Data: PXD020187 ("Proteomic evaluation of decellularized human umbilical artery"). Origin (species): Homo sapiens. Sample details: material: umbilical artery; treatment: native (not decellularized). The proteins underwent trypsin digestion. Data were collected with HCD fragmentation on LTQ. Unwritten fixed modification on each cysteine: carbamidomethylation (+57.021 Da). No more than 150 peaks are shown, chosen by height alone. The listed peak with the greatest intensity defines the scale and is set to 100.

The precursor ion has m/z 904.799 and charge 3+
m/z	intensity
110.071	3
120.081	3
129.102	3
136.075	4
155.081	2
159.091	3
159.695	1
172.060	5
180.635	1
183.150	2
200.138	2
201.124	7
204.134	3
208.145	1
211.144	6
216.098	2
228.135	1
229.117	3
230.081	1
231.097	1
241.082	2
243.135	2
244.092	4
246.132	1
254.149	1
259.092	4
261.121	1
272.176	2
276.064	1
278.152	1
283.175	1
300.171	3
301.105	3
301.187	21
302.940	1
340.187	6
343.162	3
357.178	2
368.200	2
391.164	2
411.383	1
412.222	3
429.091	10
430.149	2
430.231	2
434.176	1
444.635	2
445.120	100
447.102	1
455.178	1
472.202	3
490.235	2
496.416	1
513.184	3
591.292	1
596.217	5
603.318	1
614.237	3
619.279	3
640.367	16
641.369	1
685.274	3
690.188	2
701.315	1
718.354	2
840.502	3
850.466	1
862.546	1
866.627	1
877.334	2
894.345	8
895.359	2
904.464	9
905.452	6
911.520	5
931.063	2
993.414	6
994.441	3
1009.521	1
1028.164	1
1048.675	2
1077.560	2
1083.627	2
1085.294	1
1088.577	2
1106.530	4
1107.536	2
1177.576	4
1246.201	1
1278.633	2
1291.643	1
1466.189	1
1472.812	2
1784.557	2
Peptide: DLNEFVLWLEEADNIASIPLEPGK [highly likely]
Modified residues: none
Formula: C124H190N28O40
Calculated mass: 2711.3694 Da
Bonds covered: 10 of 23
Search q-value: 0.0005
From protein: Dystrophin (DMD, P11532)
Location: 2219-2242
Protein's organism: Homo sapiens
Residues whose order the peaks leave open: D1-L2, L7-I15, A16-I18, P19-L20, G23-K24
What each peak is:
imm. F 120.081
y(1)-H2O+ 129.102
imm. W 159.091
a(2)+ 201.124
y(2)+ 204.134
b(2)+ 229.117
y(3)-H2O+ 283.175
y(3)+ 301.187
internal-PLE 340.187
b(3)+ 343.162
internal-LNE 357.178
internal-NEF 391.164
y(4)-H2O+ 412.222
y(4)+ 430.231
b(4)-NH3+ 455.178
b(4)+ 472.202
b(5)+ 619.279
y(6)+ 640.367
y(6)+ iso1 641.369
b(6)-NH3+ 701.315
b(6)+ 718.354
y(9)+ 911.520